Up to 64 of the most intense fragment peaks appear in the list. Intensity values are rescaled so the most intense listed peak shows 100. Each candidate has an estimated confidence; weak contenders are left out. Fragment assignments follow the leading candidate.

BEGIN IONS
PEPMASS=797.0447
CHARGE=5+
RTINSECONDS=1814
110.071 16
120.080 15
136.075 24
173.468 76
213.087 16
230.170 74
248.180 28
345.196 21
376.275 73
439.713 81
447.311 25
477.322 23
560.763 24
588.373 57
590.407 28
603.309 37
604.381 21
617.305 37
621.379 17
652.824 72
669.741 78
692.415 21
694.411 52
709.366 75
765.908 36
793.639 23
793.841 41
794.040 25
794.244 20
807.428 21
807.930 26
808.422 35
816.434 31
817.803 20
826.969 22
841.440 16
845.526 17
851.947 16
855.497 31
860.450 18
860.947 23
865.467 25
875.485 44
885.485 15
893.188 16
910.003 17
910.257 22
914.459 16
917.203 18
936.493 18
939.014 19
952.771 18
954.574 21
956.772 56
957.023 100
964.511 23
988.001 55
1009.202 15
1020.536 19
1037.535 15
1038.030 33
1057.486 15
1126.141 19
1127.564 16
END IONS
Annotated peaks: 376.275 is y1 +K(tmt) | 447.311 is y2 +A | 588.373 is y6^2+ | 694.411 is y8^2+ +PD | 954.574 is y10^2+ +YK(tmt) | 669.741 is y11^3+ +V | 1126.141 is y13^2+ +ED | 817.803 is y15^3+ +TV | 855.497 is y16^3+ +I | 893.188 is y17^3+ +I | 345.196 is b1 +(tmt)-D | 439.713 is b5^2+ | 560.763 is b7^2+ +QN | 617.305 is b8^2+ +L | 652.824 is b9^2+ +A | 709.366 is b10^2+ +I | 765.908 is b11^2+ +I | 816.434 is b12^2+ +T | 988.001 is b15^2+ +VED | 1037.535 is b16^2+ +V | 865.467 is b18^3+ +YK(tmt) | 807.428 is b12-18^2+ | 793.639 is parent-17^5+ | 213.087 is internal PD | 120.080 is imm(F) | 136.075 is imm(Y) | 230.170 is tag ion | 793.841 is parent-17^5+ iso1 | 794.040 is parent-17^5+ iso2 | 794.244 is parent-17^5+ iso3 | 807.930 is b12-18^2+ iso1 | 1038.030 is b16^2+ iso1
Sequences that fit:
1. (tmt)-DFRDDQNLAIITVEDVYK(tmt)PDK(tmt)ELEAK(tmt): 0.99
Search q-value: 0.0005
Protein's organism: Chaetomium thermophilum
Observed mass: 3980.187 Da

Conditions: Taxonomy: Thermochaetoides thermophila. The proteins underwent trypsin digestion. Instrument: Q Exactive Plus; fragmentation: HCD.